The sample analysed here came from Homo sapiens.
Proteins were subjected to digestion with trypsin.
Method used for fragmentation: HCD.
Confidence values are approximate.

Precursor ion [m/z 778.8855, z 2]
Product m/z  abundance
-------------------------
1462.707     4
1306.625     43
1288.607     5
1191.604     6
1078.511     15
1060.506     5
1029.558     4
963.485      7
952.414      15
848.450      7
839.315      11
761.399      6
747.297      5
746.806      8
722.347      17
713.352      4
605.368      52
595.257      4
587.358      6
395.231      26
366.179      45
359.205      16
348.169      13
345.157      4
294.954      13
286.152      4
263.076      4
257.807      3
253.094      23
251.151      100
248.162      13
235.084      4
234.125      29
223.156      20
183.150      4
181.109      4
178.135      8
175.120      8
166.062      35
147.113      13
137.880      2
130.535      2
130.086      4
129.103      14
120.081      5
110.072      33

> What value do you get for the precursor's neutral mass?
(m/z − 1.00728) × 2 = 1555.756 Da.

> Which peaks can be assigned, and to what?
y1 +K: 147.113
y2 +T: 248.162
y3 +F: 395.231
y5 +PI: 605.368
y7 +NE: 848.450
y8 +D: 963.485
y9 +N[Deamidated]: 1078.511
y10 +I: 1191.604
y11 +D: 1306.625
y12²⁺ +H: 722.347
b2 +IH: 251.151
b3 +D: 366.179
b8: 952.414
y1-H2O: 129.103
y1-NH3: 130.086
y5-H2O: 587.358
y9-H2O: 1060.506
y11-H2O: 1288.607
b3-H2O: 348.169
a2: 223.156
HD internal: 253.094
immonium H: 110.072
immonium F: 120.081

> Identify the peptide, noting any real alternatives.
IHDIN[Deamidated]DNEPIFTK
How sure: very high
Runners-up: none

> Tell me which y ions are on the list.
y1, y2, y3, y5, y7, y8, y9, y10, y11 and y12.

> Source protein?
Cadherin-6 (CDH6, P55285), residues 149 to 161.

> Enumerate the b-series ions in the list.
b2, b3 and b8.

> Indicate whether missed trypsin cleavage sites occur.
Zero missed sites.